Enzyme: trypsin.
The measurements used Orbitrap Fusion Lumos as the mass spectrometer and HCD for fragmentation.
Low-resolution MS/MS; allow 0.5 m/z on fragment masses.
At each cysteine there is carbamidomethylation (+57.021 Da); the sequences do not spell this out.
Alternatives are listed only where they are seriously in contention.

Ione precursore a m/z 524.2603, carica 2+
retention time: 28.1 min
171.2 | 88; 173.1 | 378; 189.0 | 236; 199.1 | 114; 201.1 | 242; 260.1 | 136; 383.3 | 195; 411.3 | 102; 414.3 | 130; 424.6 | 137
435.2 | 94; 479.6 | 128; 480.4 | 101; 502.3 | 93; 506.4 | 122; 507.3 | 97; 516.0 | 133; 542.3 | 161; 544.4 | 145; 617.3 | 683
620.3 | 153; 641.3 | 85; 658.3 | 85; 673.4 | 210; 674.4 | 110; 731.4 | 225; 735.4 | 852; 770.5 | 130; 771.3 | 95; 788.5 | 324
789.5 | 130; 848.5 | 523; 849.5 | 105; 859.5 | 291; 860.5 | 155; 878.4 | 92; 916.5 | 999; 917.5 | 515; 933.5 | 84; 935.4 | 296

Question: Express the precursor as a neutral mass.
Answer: 1046.506 Da, calculated as (m/z − 1.00728) × 2.

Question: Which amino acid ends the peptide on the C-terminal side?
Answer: Lysine (K)

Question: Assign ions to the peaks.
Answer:
| m/z | ion |
|---|---|
| 544.4 | y(5) |
| 673.4 | y(6) |
| 788.5 | y(7) |
| 859.5 | y(8) |
| 916.5 | y(9) |
| 189.0 | b(2) |
| 658.3 | b(7)-NH3 |
| 260.1 | b(3) or y(2) |
| 674.4 | y(6) iso1 |
| 789.5 | y(7) iso1 |
| 860.5 | y(8) iso1 |
| 917.5 | y(9) iso1 |

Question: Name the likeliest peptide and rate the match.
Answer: MGADENGILK
Match confidence: 99%

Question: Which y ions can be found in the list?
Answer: y5, y6, y7, y8 and y9.